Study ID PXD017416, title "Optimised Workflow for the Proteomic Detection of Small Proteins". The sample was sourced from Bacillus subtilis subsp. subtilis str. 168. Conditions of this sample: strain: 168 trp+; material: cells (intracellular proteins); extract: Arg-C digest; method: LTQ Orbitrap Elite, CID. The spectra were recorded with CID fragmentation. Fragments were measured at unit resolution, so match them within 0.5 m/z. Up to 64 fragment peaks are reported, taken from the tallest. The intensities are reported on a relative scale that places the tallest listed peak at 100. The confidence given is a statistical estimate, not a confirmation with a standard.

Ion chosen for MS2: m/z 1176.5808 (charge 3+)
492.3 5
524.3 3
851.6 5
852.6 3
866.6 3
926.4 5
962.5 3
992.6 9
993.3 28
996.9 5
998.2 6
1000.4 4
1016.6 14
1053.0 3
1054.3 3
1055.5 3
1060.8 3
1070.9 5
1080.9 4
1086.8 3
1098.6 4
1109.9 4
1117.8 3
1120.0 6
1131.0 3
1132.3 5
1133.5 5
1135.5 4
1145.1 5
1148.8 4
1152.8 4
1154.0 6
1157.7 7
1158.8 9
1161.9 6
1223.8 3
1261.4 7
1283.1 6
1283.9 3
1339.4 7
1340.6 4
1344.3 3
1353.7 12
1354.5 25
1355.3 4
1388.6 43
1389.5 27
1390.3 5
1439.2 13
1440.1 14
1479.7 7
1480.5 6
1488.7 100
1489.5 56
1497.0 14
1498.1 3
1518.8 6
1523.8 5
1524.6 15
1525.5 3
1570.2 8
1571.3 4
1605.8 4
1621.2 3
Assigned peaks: y4 = 492.3, y7 = 851.6, y10 = 1223.8, y24^2 = 1354.5, y26^2 = 1440.1, y27^2 = 1488.7, y27^3 = 993.3, y28^2 = 1524.6, y28^3 = 1016.6, y29^2 = 1605.8, b11 = 1135.5, b25^2 = 1339.4, y7+i = 852.6
Assignment: LGFYAPTAGQEASQ[Deamidated]IATHFALEKEDFVLPGYR
How sure: moderate, 65%
Other contenders: LGFYAPTAGQ[Deamidated]EASQIATHFALEKEDFVLPGYR (very weak, 5%)
These differ only in where the modification sits.